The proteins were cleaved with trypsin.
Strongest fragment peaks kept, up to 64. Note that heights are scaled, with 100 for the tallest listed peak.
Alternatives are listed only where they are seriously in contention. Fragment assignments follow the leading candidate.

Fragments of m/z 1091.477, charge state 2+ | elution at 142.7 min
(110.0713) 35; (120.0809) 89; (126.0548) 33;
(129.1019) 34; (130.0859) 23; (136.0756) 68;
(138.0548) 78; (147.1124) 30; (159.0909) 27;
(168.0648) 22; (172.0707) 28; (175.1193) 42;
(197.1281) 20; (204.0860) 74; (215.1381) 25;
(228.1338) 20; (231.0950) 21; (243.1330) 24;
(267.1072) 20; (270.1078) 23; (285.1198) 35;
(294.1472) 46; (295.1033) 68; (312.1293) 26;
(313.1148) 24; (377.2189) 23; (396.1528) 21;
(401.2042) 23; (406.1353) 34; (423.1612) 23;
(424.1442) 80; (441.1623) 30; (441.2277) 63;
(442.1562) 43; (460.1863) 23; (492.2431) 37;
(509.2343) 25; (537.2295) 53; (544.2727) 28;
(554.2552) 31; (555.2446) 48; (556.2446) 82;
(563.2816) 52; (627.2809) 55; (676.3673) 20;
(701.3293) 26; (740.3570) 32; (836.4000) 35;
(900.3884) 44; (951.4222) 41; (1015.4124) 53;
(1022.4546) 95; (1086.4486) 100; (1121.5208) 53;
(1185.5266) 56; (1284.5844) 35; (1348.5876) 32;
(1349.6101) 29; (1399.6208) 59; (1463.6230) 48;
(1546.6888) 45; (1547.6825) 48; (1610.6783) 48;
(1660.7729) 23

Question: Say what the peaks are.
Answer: {"y1": 147.1124, "y2": 294.1472, "y4": 556.2446, "y5": 627.2809, "y6": 740.3570, "y7": 900.3884, "y8": 1015.4124, "y9": 1086.4486, "y10": 1185.5266, "y11": 1348.5876, "y12": 1463.6230, "y13": 1610.6783, "b2": 172.0707, "y1-H2O": 129.1019, "y1-NH3": 130.0859, "y3-CH4SO": 377.2189, "y4-CH4SO": 492.2431, "y5-CH4SO": 563.2816, "y6-CH4SO": 676.3673, "y7-CH4SO": 836.4000, "y8-CH4SO": 951.4222, "y9-CH4SO": 1022.4546, "y10-CH4SO": 1121.5208, "y11-CH4SO": 1284.5844, "y12-CH4SO": 1399.6208, "y13-CH4SO": 1546.6888, "b4-H2O": 312.1293, "b4-NH3": 313.1148, "b5-NH3": 442.1562, "b6-H2O": 554.2552, "b6-NH3": 555.2446, "b7-H2O": 701.3293, "GTEL internal": 401.2042, "ADC[Carbamidomethyl]L internal": 460.1863, "immonium F": 120.0809, "immonium Y": 136.0756, "y13-CH4SO 13C": 1547.6825}

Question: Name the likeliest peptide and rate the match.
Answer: GNGTELFDYVADC[Carbamidomethyl]LADFM[Oxidation]K
Confidence: 0.99
Competing matches: none found

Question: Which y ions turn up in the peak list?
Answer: y1, y2, y4, y5, y6, y7, y8, y9, y10, y11, y12 and y13.

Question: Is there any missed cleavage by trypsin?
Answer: Zero missed sites.

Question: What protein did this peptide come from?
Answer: Hexokinase HKDC1 (Hkdc1, Q91W97), residues 121 to 139.